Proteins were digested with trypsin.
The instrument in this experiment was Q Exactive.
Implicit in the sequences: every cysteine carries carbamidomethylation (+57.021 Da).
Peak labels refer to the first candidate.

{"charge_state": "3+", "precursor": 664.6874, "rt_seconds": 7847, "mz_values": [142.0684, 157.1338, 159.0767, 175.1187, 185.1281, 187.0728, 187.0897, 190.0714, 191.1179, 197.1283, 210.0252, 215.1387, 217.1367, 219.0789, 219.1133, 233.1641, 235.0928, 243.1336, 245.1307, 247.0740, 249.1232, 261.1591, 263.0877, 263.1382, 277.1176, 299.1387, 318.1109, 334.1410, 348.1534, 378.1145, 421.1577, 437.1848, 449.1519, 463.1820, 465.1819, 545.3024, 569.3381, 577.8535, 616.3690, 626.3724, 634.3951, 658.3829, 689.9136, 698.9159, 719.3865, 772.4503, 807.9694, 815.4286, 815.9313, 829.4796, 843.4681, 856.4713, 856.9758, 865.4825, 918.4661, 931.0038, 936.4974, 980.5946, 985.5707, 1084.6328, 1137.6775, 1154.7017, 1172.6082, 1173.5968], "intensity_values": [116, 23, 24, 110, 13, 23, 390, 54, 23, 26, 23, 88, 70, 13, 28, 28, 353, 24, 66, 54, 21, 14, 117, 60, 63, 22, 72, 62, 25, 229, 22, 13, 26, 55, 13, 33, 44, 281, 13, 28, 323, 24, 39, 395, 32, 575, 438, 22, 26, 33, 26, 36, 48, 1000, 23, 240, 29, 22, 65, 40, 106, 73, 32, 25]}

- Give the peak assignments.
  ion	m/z
y1	175.1187
y10	1154.7017
y10^2	577.8535
y11^2	634.3951
y12^2	698.9159
y13^2	772.4503
y14^2	807.9694
y15^2	865.4825
y16^2	931.0038
b2	263.0877
b3	378.1145
b4	449.1519
y5-NH3	626.3724
y10-NH3	1137.6775
y10-NH3^2	569.3381
y12-H2O^2	689.9136
y15-H2O^2	856.4713
y15-NH3^2	856.9758
a2	235.0928
a4	421.1577
int AL-CO	157.1338
int DA-CO	159.0767
int AL	185.1281
int DA	187.0728
int AF-CO	191.1179
int TL-H2O	197.1283
int TL	215.1387
int MD-CO	219.0789
int AF	219.1133
int EL	243.1336
int MD	247.0740
int FE-CO	249.1232
int FE	277.1176
int MDA	318.1109
int DAF	334.1410
int AFE	348.1534
int DAFE	463.1820
int MDAF	465.1819

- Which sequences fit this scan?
  MMDAFELPTTLVQALRR [99%]

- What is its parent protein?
  PvdL (pvdL, Q9I157), residues 1 to 17.

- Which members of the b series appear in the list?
  b2, b3 and b4.